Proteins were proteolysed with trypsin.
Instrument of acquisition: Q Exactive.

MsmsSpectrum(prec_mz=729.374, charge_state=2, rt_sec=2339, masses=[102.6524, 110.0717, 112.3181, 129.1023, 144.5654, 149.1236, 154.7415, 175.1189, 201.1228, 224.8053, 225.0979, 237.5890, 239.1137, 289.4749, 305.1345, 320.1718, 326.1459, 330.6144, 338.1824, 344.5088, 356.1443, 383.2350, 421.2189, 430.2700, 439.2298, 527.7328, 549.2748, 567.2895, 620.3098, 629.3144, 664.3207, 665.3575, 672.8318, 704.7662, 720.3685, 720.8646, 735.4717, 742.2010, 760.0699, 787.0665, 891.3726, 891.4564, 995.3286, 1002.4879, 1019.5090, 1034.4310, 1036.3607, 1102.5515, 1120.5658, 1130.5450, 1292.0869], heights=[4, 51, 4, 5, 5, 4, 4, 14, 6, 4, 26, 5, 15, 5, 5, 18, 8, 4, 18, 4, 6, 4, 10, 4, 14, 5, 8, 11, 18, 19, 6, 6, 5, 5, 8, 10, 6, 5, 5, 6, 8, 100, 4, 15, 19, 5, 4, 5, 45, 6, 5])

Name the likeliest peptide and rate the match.
ISHTQPEEITFR (confident, 99%)

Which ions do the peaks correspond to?
* 110.07 = imm. H
* 175.12 = y1
* 201.12 = b2
* 225.10 = internal SH
* 239.11 = internal HT
* 320.17 = b3-H2O
* 326.15 = internal SHT
* 338.18 = b3
* 356.14 = internal PEE
* 421.22 = b4-H2O
* 439.23 = b4
* 549.27 = b5-H2O
* 567.29 = b5
* 620.31 = y10-H2O²⁺
* 629.31 = y10²⁺
* 664.32 = y11-NH3²⁺
* 665.36 = y5
* 672.83 = y11²⁺
* 720.37 = prec-H2O²⁺
* 720.86 = prec-NH3²⁺
* 891.46 = y7
* 1002.49 = y8-NH3
* 1019.51 = y8
* 1102.55 = y9-H2O
* 1120.57 = y9